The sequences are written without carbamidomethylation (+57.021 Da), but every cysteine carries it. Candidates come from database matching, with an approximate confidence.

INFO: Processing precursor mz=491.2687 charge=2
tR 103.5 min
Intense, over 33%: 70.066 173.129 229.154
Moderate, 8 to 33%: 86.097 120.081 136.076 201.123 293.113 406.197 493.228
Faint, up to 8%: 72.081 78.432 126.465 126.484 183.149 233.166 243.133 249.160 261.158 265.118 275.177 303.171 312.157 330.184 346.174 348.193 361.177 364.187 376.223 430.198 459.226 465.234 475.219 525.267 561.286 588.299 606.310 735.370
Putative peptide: SLYELFPL
Est. probability: 0.98
Modified residues: none; Molecular formula: C49H72N8O13; Theoretical neutral mass: 980.5219 Da; Precursor mass error: +1.0 ppm; Intensity explained: 93%; Bonds covered: 5 of 7; Peptide ends: one end was not made by the enzyme; Residues whose order the peaks leave open: S1-L2, P7-L8
Marked peaks:
| m/z | ion |
|---|---|
| 70.066 | Imm-P |
| 86.097 | Imm-L/I |
| 120.081 | Imm-F |
| 136.076 | Imm-Y |
| 173.129 | a2 |
| 201.123 | b2 |
| 229.154 | y2 |
| 233.166 | internal-LF-CO |
| 243.133 | internal-EL |
| 261.158 | internal-LF |
| 265.118 | internal-YE-CO |
| 293.113 | internal-YE |
| 346.174 | b3-H2O |
| 364.187 | b3 |
| 376.223 | y3 |
| 406.197 | internal-LYE |
| 465.234 | a4 |
| 475.219 | b4-H2O |
| 493.228 | b4 |
| 588.299 | b5-H2O |
| 606.310 | b5 |
| 735.370 | b6-H2O |

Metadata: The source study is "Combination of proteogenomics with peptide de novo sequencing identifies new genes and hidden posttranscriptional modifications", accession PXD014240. Species sampled: Sordaria macrospora. Sample conditions: strain: R19027 (wild type); genotype: wild type; genome: PRJNA391581; material: mycelium; time: 7 days; medium: BMM liquid medium; method: trypsin digestion, pH 8. Proteins were digested with trypsin.